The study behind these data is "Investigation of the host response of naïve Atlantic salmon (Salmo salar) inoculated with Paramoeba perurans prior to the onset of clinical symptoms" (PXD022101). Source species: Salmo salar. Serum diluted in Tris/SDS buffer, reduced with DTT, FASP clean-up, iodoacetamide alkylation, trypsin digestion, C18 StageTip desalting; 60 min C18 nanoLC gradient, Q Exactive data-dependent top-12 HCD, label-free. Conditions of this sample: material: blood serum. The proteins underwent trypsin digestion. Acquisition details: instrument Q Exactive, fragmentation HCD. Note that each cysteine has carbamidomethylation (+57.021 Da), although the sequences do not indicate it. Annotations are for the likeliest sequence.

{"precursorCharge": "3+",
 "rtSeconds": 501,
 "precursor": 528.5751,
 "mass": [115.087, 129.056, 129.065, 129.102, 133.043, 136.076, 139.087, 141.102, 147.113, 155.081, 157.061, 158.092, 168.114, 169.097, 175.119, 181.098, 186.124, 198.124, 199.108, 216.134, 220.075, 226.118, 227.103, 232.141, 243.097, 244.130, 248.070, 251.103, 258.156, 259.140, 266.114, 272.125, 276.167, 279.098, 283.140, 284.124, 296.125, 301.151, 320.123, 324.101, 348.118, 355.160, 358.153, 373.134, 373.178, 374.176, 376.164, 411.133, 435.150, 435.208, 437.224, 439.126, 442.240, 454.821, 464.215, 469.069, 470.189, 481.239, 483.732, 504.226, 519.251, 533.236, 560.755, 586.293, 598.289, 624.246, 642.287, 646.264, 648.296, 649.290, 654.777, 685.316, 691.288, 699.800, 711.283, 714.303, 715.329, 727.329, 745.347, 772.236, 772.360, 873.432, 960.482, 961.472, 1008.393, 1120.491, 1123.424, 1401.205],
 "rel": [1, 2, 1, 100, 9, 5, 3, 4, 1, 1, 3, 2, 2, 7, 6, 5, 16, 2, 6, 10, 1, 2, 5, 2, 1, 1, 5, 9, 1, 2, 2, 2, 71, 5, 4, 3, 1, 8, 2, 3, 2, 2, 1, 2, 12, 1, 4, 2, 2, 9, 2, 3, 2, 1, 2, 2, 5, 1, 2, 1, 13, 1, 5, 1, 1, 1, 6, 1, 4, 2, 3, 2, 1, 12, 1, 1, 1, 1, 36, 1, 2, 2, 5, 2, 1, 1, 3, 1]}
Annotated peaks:
- 175.119: y1
- 276.167: y2
- 519.251: y5
- 648.296: y6
- 745.347: y7
- 373.178: y7++
- 437.224: y8++
- 960.482: y9
- 560.755: y10++
- 642.287: y11++
- 699.800: y12++
- 186.124: b2
- 301.151: b3
- 464.215: b4
- 624.246: b5
- 711.283: b6
- 533.236: b9++
- 654.777: b12++
- 158.092: y1-NH3
- 258.156: y2-H2O
- 259.140: y2-NH3
- 727.329: y7-H2O
- 691.288: y12-NH3++
- 168.114: b2-H2O
- 169.097: b2-NH3
- 283.140: b3-H2O
- 284.124: b3-NH3
- 646.264: b12-NH3++
- 129.065: internal GA
- 198.124: internal SK-H2O
- 199.108: internal PE-CO
- 216.134: internal SK
- 220.075: internal CS-CO
- 227.103: internal PE
- 244.130: internal KD
- 248.070: internal CS
- 251.103: internal DY-CO
- 279.098: internal DY
- 324.101: internal YC
- 355.160: internal PEGA
- 358.153: internal CSK-H2O
- 373.134: internal EGAD
- 376.164: internal CSK
- 411.133: internal YCS
- 439.126: internal DYC
- 470.189: internal PEGAD
- 133.043: imm. C(cam)
- 136.076: imm. Y
Best match: GKDYCSKPEGADTR (confidence 0.99)
Chemical formula: C64H102N20O25S; Precursor error: -0.7 ppm; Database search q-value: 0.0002; Organism: Salmo salar; Neutral mass: 1582.703 Da